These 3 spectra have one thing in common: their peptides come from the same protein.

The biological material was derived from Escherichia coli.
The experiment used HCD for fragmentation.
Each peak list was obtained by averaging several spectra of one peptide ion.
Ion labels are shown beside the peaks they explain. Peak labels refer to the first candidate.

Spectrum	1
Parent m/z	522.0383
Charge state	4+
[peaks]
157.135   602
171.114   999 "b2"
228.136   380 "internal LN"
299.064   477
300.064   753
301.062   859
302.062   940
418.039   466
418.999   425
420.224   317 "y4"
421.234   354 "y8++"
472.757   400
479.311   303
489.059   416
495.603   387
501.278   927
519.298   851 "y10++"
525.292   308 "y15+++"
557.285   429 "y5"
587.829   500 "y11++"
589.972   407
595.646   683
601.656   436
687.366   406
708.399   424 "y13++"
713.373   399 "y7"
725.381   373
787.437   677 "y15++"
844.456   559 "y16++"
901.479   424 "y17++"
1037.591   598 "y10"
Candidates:
1. VALNNGTLQHPVKGVHTGSR (prob. 99%)

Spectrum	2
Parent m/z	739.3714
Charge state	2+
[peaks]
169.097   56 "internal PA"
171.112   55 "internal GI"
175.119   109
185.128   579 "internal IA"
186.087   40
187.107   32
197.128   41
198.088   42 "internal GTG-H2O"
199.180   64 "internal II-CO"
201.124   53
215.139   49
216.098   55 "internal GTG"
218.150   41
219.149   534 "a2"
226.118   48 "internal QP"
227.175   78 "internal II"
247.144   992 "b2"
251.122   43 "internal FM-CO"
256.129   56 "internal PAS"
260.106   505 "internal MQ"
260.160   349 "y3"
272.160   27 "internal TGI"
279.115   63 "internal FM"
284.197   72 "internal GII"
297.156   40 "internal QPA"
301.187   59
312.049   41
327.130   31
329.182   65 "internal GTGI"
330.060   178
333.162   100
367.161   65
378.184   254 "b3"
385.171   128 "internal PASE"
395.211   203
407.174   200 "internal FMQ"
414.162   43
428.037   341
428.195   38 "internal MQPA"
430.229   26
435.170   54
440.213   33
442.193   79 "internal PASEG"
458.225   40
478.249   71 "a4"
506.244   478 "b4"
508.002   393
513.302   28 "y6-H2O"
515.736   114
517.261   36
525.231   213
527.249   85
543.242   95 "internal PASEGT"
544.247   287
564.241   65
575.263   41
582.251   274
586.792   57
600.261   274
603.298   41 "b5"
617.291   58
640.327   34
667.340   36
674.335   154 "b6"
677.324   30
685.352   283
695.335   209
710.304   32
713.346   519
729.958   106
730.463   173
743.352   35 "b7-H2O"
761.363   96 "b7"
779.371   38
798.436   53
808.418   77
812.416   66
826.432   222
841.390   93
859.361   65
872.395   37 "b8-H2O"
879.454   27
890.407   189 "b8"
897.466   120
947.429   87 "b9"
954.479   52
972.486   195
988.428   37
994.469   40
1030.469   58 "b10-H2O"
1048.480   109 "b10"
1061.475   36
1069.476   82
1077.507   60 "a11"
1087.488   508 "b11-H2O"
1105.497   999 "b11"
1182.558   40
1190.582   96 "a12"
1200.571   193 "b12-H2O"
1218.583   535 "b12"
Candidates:
1. VFMQPASEGTGIIAG (prob. 99%)

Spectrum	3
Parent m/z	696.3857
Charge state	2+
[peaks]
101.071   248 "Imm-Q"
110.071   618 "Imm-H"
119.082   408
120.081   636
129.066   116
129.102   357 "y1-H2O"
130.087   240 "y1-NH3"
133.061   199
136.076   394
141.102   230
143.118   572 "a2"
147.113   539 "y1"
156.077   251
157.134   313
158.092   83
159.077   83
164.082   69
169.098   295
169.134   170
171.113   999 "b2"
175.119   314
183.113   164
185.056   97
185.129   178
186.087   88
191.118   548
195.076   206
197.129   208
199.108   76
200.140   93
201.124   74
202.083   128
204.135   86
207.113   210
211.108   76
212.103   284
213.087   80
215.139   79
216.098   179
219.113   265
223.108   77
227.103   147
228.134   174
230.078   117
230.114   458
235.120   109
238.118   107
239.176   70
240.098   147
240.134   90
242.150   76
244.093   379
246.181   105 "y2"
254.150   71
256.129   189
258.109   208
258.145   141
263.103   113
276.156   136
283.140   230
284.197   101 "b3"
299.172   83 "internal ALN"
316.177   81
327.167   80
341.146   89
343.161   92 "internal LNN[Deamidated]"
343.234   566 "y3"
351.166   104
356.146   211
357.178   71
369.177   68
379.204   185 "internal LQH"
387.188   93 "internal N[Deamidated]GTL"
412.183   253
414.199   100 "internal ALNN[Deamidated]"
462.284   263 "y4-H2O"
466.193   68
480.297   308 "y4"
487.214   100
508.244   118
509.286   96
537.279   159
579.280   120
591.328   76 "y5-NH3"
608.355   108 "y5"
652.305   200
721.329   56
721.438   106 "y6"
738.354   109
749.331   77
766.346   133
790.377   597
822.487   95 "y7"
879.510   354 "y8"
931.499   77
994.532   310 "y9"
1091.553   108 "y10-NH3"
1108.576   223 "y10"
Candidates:
1. VALNN[Deamidated]GTLQHPVK (prob. 99%)

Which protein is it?
Small ribosomal subunit protein uS5 (rpsE, P0A7W1).

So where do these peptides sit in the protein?
VALNNGTLQHPVK (74-86), VALNNGTLQHPVKGVHTGSR (74-93), VFMQPASEGTGIIAG (94-108).

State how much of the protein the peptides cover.
The peptides include 35 of the 167 residues of the protein (21%).